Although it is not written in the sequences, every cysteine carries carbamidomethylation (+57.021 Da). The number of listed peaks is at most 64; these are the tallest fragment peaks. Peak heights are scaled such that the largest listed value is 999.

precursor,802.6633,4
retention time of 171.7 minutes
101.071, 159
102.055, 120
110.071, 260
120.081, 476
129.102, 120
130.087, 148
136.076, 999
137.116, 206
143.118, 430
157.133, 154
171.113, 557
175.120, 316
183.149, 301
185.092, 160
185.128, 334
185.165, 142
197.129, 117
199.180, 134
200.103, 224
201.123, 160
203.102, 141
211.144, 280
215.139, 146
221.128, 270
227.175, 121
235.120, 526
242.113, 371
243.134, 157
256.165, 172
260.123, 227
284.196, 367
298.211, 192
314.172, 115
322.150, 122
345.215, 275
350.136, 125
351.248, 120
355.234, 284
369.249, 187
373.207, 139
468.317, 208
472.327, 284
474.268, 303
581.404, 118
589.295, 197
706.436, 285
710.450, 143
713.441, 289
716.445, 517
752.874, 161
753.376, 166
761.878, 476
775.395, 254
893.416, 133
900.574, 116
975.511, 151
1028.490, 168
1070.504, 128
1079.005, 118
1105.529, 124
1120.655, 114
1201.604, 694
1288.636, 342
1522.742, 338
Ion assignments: 175.120: y1 | 474.268: y4 | 589.295: y5 | 775.395: y7 | 975.511: y9 | 1201.604: y11 | 1288.636: y12 | 1522.742: y14 | 761.878: y14(2+) | 1028.490: y19(2+) | 1079.005: y20(2+) | 171.113: b2 | 284.196: b3 | 355.234: b4 | 468.317: b5 | 581.404: b6 | 710.450: b7 | 752.874: y14-18(2+) | 1070.504: y20-17(2+) | 1105.529: y21-18(2+) | 143.118: a2 | 157.133: internal AL-28 | 185.092: internal SP | 185.128: internal AL | 197.129: internal TI-18 | 199.180: internal LL-28 | 200.103: internal AQ | 201.123: internal SL | 215.139: internal TI | 227.175: internal LL | 235.120: internal PH | 242.113: internal TGT-18 | 243.134: internal LE | 256.165: internal ALA | 260.123: internal TGT | 298.211: internal LAL | 314.172: internal LEA | 322.150: internal PHS | 369.249: internal ALAL | 373.207: internal TGTI | 101.071: imm(Q) | 102.055: imm(E) | 110.071: imm(H) | 753.376: y14-18(2+) iso1
Proposed peptides:
  VALALLEAQAATGTIM[Oxidation]DPHSPESLSVDEAVR (99%)
PTMs: oxidation on M16
Molecular formula: C137H227N37O49S
Monoisotopic mass: 3206.6129 Da
Share of listed intensity explained: 66%
Protein match: Epiplakin (EPPK1, P58107)
Location: 959-989
Organism: Homo sapiens

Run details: Sampled organism(s): Homo sapiens. Experimental condition: material: breast tumour tissue (FFPE) spiked with super-SILAC mix. Proteins were subjected to digestion with trypsin. Fragmentation was done with HCD.